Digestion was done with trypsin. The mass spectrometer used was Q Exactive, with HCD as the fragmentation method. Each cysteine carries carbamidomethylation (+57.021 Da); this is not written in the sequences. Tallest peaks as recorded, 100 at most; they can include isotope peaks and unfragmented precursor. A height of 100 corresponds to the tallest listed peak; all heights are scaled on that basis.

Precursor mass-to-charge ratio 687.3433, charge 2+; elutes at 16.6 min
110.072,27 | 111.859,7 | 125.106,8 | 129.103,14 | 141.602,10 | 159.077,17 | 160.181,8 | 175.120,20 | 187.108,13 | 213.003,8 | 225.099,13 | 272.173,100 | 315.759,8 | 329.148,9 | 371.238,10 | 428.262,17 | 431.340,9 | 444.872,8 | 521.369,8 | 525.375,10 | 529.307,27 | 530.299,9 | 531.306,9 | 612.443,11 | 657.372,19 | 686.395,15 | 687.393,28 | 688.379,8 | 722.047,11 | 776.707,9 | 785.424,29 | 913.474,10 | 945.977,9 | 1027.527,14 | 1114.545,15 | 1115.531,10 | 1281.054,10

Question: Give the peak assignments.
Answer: 175.120 = y_1 | 272.173 = y_2 | 371.238 = y_3 | 428.262 = y_4 | 529.307 = y_5 | 657.372 = y_6 | 785.424 = y_7 | 913.474 = y_8 | 1027.527 = y_9 | 1114.545 = y_10 | 159.077 = b_2 | 329.148 = b_4-H2O

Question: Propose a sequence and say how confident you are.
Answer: SATSNQQQTGVPR
Probability correct: 0.99